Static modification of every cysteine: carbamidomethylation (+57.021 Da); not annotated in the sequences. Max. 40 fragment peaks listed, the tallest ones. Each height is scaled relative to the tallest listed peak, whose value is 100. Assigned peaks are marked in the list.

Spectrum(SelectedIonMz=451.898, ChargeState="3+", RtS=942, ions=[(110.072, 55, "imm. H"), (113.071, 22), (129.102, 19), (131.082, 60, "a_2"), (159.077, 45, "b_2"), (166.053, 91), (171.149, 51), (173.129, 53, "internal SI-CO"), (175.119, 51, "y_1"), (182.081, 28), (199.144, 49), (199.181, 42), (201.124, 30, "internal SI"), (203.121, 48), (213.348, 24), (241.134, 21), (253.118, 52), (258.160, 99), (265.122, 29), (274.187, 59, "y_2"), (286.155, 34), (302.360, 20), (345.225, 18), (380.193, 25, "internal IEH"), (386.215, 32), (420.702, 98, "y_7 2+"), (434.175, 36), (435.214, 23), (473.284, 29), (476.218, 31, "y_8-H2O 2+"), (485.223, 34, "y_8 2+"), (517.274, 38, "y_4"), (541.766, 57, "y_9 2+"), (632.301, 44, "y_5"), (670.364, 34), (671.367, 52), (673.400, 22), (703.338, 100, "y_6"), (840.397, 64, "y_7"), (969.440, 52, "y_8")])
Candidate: ASIIEHADNEVR - 99%
Monoisotopic mass: 1352.6684 Da
Intensity explained: 51%
Backbone bonds with an ion: 9 of 11
From protein: DNA-directed RNA polymerase subunit beta' (rpoC, Q5ZYP9)
Residues: 645-656
Protein's organism: Legionella pneumophila
Neutral mass: 1352.672 Da

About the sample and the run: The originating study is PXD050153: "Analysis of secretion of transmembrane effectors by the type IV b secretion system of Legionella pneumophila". Species sampled: Legionella pneumophila. The peptides result from digestion with trypsin. Spectra were recorded on Q Exactive using HCD fragmentation.